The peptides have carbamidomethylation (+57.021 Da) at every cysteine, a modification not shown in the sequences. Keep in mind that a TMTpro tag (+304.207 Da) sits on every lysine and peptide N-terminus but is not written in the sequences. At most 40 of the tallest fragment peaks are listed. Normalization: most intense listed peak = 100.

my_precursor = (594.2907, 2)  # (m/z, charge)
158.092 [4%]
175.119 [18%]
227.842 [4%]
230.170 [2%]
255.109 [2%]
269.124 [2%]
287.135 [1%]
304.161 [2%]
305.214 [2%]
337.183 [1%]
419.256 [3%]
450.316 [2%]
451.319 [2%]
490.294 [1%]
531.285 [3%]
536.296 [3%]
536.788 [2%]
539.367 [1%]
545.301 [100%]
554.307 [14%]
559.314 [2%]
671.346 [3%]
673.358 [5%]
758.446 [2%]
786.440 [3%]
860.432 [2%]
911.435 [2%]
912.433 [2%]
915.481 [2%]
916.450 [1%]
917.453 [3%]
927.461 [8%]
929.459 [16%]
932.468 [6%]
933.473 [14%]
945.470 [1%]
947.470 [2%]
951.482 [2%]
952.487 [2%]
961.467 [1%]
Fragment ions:
y1 +R 175.119
y2 +E 304.161
y4 +NL 531.285
b1 +N 419.256
b2 +A 490.294
y1-NH3 158.092
y2-NH3 287.135
y6-H3PO4 671.346
b3-H3PO4 559.314
b4-H3PO4 673.358
b5-H3PO4 786.440
b6-H3PO4 915.481
prec-H3PO4++ 545.301
whole tag 305.214
Top candidate: NAS[Phospho]NLER (99%)
PTMs: phosphorylation on S3
Theoretical neutral mass: 1186.5668 Da
Error: +0.0 ppm
Share of listed intensity explained: 60%
Bond coverage: 5 of 6
Taxon: Homo sapiens
Order taken from the database: N4-L5

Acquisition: Taxon: Homo sapiens. Experimental condition: method: TMTpro 18-plex, Orbitrap HCD MS2. Enzyme used for proteolysis: trypsin. Ions fragmented via HCD.